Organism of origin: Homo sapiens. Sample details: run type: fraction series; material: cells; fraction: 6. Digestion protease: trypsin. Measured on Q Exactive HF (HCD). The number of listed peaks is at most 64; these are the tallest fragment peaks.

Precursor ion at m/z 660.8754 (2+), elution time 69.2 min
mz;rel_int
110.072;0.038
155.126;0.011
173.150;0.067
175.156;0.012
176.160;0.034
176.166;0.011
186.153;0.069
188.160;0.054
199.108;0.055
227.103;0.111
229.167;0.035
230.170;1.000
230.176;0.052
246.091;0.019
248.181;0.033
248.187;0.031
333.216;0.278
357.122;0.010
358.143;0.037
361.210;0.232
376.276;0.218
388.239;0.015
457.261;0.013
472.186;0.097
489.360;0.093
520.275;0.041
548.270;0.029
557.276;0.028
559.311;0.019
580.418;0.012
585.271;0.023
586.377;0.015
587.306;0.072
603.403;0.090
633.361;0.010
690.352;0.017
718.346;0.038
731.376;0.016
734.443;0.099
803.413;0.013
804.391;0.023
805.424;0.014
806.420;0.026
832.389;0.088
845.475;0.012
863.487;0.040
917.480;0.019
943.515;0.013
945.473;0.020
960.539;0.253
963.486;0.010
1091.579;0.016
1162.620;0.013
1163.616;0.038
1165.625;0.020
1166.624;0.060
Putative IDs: {"[TMT6plex]-MPEMNIK[TMT6plex]": "99%"}
PTMs: a TMT 6/10/11-plex tag on the N-terminus and a TMT 6/10/11-plex tag on K7; Molecular formula: C52[13C]8H103N11[15N]2O15S2; Monoisotopic mass: 1319.7347 Da; Precursor error: +1.2 ppm; Explained intensity: 78%; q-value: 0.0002; Organism: Homo sapiens; Order taken from the database: none
Fragment ions: y1 at 376.28, y2 at 489.36, y3 at 603.40, y4 at 734.44, y5 at 863.49, y6 at 960.54, b1 at 361.21, b3 at 587.31, b4 at 718.35, b5 at 832.39, b6 at 945.47, y3-NH3 at 586.38, y5-H2O at 845.48, y6-NH3 at 943.52, a1 at 333.22, a3 at 559.31, a4 at 690.35, a5 at 804.39, a6 at 917.48, int(PE-CO) at 199.11, int(PE) at 227.10, int(MN) at 246.09, int(PEM) at 358.14, int(PEMN) at 472.19, int(PEMNI) at 585.27, cleaved tag at 230.17